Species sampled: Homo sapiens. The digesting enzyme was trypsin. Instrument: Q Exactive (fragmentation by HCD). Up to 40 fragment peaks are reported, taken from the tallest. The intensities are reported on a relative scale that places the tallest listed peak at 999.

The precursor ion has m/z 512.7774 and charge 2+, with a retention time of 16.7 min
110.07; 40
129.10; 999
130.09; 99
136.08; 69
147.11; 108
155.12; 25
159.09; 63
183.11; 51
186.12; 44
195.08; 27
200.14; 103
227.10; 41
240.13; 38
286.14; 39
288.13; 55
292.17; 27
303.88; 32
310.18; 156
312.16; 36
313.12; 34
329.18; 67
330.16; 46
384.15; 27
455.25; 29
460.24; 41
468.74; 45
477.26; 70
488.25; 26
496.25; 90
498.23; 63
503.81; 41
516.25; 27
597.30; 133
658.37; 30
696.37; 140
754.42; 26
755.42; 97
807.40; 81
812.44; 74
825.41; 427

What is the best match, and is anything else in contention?
AKEVTWYK
Conf.: 99%

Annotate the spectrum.
129.10 (y1-H2O); 825.41 (y6); 310.18 (y2); 696.37 (y5); 597.30 (y4); 147.11 (y1); 200.14 (b2); 130.09 (y1-NH3); 496.25 (y3); 807.40 (y6-H2O); 477.26 (y7 2+); 136.08 (immonium Y); 329.18 (b3); 159.09 (immonium W); 288.13 (internal TW); 183.11 (b2-NH3); 330.16 (internal EVT); 468.74 (y7-NH3 2+); 312.16 (b3-NH3); 516.25 (internal EVTW); 292.17 (y2-H2O)

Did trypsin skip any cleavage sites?
1, namely after K2.

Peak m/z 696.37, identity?
The signal at m/z 696.37 is annotated y5: the last 5 residues (VTWYK), charge 1+.